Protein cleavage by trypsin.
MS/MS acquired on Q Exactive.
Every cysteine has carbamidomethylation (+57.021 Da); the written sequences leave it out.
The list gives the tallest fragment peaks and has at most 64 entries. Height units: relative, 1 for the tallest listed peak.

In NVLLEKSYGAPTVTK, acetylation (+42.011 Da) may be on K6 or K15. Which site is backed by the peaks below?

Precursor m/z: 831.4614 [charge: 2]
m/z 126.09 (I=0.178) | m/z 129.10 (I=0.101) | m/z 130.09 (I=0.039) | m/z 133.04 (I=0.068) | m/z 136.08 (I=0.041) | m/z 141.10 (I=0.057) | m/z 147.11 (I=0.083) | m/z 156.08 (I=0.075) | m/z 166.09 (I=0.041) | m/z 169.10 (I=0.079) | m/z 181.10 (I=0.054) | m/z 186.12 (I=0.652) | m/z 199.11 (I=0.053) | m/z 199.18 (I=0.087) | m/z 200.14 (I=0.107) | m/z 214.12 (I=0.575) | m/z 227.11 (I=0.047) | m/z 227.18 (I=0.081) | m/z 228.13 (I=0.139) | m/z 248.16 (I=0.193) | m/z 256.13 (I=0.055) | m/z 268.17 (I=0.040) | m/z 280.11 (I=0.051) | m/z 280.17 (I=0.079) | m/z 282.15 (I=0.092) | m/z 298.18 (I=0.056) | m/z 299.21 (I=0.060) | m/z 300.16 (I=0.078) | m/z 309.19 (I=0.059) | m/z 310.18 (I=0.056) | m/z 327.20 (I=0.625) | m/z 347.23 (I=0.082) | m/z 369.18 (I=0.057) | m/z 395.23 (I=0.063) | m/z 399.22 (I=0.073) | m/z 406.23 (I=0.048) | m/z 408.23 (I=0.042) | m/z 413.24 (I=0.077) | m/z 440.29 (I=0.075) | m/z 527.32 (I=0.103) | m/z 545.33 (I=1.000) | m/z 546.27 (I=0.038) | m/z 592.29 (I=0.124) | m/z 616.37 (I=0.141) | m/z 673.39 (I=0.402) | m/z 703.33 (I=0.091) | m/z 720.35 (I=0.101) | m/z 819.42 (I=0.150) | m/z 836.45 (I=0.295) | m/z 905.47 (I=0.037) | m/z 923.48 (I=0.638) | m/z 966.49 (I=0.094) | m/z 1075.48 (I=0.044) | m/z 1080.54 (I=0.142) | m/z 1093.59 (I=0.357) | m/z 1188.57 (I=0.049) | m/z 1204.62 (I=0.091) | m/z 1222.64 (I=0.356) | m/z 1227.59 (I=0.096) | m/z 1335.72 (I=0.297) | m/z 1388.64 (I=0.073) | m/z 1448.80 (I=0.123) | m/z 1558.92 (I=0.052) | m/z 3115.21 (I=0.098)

Judged by y5 at 545.33, y7 at 673.39 and y9 at 923.48, the fit is to K6 and not to K15. Answer: K6 (NVLLEK[+42.0106]SYGAPTVTK).

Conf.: fairly confident
Fragment matches:
m/z 126.09: imm(K(ac)-NH3)
m/z 129.10: y1-H2O
m/z 130.09: y1-NH3
m/z 136.08: imm(Y)
m/z 141.10: AP-CO internal
m/z 147.11: y1
m/z 169.10: AP internal
m/z 181.10: PT-H2O internal
m/z 186.12: a2
m/z 199.11: PT internal
m/z 199.18: LL-CO internal
m/z 214.12: b2
m/z 227.18: LL internal
m/z 248.16: y2
m/z 280.17: PTV-H2O internal
m/z 282.15: EK[+42.0106]-H2O internal
m/z 298.18: PTV internal
m/z 299.21: a3
m/z 300.16: EK[+42.0106] internal
m/z 309.19: b3-H2O
m/z 310.18: b3-NH3
m/z 327.20: b3
m/z 347.23: y3
m/z 395.23: LEK[+42.0106]-H2O internal
m/z 399.22: PTVT internal
m/z 413.24: LEK[+42.0106] internal
m/z 440.29: b4
m/z 527.32: y5-H2O
m/z 545.33: y5
m/z 616.37: y6
m/z 673.39: y7
m/z 819.42: y8-NH3
m/z 836.45: y8
m/z 905.47: y9-H2O
m/z 923.48: y9
m/z 1093.59: y10
m/z 1204.62: y11-H2O
m/z 1222.64: y11
m/z 1335.72: y12
m/z 1448.80: y13